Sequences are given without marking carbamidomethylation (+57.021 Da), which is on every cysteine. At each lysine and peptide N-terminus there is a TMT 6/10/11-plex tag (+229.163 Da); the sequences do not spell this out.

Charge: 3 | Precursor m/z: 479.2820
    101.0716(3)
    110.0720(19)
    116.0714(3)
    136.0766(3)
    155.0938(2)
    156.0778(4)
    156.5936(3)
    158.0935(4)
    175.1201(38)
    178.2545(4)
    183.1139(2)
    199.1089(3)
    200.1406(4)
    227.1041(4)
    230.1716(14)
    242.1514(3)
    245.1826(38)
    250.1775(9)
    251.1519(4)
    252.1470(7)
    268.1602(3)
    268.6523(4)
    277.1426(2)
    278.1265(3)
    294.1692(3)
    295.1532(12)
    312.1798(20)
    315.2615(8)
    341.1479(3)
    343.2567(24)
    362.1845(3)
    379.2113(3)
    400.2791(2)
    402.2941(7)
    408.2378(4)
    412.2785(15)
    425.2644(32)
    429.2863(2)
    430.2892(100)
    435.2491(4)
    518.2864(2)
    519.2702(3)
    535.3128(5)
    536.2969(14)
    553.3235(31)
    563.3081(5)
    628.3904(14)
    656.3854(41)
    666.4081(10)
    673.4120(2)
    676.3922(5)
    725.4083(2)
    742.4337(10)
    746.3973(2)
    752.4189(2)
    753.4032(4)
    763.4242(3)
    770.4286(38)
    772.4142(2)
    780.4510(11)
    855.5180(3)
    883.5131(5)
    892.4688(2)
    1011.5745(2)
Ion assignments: y1 = 175.1201, y2 = 312.1798, y2++ = 156.5936, y3 = 425.2644, y4 = 553.3235, y5 = 666.4081, y6 = 780.4510, b1 = 343.2567, b2 = 430.2892, b4 = 656.3854, b5 = 770.4286, b6 = 883.5131, b7 = 1011.5745, y1-NH3 = 158.0935, y2-H2O = 294.1692, y2-NH3 = 295.1532, y3-NH3 = 408.2378, y4-H2O = 535.3128, y4-NH3 = 536.2969, y4-NH3++ = 268.6523, y6-NH3 = 763.4242, y7-NH3 = 892.4688, b2-H2O = 412.2785, b5-H2O = 752.4189, b5-NH3 = 753.4032, a1 = 315.2615, a2 = 402.2941, a4 = 628.3904, a5 = 742.4337, a6 = 855.5180, internal-PE-CO = 199.1089, internal-PE = 227.1041, internal-LQ = 242.1514, internal-IH = 251.1519, internal-PEN = 341.1479, internal-QIH = 379.2113, Imm-Q = 101.0716, Imm-H = 110.0720, cleaved tag = 230.1716
Candidate peptides:
1) LSPENLQIHR | 99%
Chemical formula: C60[13C]4H107N18[15N]O18 | Theoretical neutral mass: 1434.8146 Da | Mass error: +6.7 ppm | Bonds covered: 8 of 9 | Protein match: Uncharacterized protein (Dhaf_3409, B8FPJ5) | Position in protein: 118-127 | Organism: Desulfitobacterium hafniense | Observed mass: 1434.824 Da

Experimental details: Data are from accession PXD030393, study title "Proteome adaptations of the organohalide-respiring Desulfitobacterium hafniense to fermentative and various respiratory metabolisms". Species: Desulfitobacterium hafniense DCB-2. Conditions of this sample: strain: DCB-2; material: cells; extract: OFF-Gel peptide fraction; fraction: 10. The protease used was trypsin. Tandem mass spectra were obtained on Orbitrap Fusion Lumos by means of HCD fragmentation.